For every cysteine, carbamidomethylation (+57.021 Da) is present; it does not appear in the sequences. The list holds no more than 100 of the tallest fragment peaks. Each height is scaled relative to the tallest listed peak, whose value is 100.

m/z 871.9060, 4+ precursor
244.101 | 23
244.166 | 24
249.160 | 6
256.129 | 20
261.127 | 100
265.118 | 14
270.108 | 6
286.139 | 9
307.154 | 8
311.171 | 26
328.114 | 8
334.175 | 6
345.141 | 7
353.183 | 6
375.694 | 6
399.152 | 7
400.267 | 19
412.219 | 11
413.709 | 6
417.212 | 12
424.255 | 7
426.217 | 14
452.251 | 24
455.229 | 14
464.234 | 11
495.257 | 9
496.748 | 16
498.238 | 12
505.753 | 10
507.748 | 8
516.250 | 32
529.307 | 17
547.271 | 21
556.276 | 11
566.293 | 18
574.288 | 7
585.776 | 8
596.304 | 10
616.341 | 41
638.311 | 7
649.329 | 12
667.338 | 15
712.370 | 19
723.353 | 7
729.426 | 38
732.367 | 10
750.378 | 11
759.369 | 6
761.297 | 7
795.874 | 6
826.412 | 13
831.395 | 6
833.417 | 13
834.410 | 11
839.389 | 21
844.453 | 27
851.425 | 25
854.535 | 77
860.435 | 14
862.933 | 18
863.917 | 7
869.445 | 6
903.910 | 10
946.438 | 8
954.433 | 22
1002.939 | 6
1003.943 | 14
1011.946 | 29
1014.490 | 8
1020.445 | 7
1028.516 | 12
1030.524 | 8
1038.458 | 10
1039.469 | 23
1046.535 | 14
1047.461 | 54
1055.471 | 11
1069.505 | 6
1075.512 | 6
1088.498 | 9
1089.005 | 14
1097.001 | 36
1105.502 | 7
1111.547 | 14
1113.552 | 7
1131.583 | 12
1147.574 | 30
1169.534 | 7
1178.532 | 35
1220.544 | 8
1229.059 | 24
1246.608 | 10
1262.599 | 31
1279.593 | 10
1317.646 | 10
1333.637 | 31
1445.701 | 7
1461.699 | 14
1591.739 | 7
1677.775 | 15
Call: LM[+15.9949]PSAPVNTTTYVADTESEQADTW[+15.9949]DLSERPK [moderate]
Assigned peaks: 244.166: y2; 400.267: y3; 529.307: y4; 616.341: y5; 729.426: y6; 844.453: y7; 1046.535: y8; 1147.574: y9; 574.288: y9²⁺; 1262.599: y10; 1333.637: y11; 1461.699: y12; 795.874: y13²⁺; 1677.775: y14; 839.389: y14²⁺; 903.910: y15²⁺; 954.433: y16²⁺; 1011.946: y17²⁺; 1047.461: y18²⁺; 1097.001: y19²⁺; 1178.532: y20²⁺; 1229.059: y21²⁺; 261.127: b2; 516.250: b5; 712.370: b7; 826.412: b8; 1028.516: b10; 1002.939: y17-H2O²⁺; 1038.458: y18-H2O²⁺; 1169.534: y20-H2O²⁺; 1220.544: y21-NH3²⁺; 452.251: b5-CH4SO; 498.238: b5-H2O; 1111.547: b11-H2O; 1445.701: b14-NH3; 256.129: internal PSA; 265.118: internal TY; 286.139: internal VAD; 311.171: internal PVN; 334.175: internal YVA; 345.141: internal SEQ; 353.183: internal PSAP; 412.219: internal PVNT; 566.293: internal PSAPVN

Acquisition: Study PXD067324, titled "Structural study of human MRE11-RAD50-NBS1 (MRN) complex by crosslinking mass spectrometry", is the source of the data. Organism of origin: Homo sapiens. Sample conditions: material: purified recombinant MRN complex with ATM and DNA; strain: Expi293F (expression host); treatment: BS3 crosslinking with 80 bp dsDNA, ATP and ATM; extract: in-gel trypsin digest. Digestion protease: trypsin. Which instrument? Orbitrap Exploris 480. Where isotope peaks gave a fragment's charge, it was converted to its singly charged m/z.